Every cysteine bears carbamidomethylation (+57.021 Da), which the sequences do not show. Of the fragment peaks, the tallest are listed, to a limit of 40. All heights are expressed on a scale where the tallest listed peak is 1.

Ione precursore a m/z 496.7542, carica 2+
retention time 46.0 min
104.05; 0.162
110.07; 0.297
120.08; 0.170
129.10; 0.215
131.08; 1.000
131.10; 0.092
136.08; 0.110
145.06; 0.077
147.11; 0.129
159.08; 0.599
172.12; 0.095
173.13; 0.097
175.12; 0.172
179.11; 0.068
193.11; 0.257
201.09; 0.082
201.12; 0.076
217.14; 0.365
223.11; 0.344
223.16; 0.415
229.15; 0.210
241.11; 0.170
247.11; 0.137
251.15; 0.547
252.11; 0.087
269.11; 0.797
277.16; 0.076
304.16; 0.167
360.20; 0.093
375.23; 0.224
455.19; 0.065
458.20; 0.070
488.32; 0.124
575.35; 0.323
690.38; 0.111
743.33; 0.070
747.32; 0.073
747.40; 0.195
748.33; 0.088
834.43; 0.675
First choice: SASGDSITVR (almost certain)
PTMs: none | Monoisotopic mass: 991.4934 Da | Precursor mass error: +0.4 ppm | Share of listed intensity explained: 38% | Source protein: Pyruvate dehydrogenase E1 component subunit beta (LOC112275926, A0A2K1IJE6) | Position in protein: 39-48 | Peptide ends: one end was not made by the enzyme | Order taken from the database: S1-A2, T8-V9
Annotation: 131.08 (a2) | 834.43 (y8) | 159.08 (b2) | 575.35 (y5) | 375.23 (y3) | 747.40 (y7) | 175.12 (y1) | 488.32 (y4) | 690.38 (y6)

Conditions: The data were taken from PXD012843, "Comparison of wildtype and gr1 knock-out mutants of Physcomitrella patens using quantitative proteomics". organism=Physcomitrium patens. Recorded for this sample: material: protonema; treatment: high light; time: 1 h; mixed genotypes: wild type background (plastid roGFP2 sensor line) and gr1 knockout. The protease used was trypsin. MS/MS on Q Exactive, fragmentation by HCD.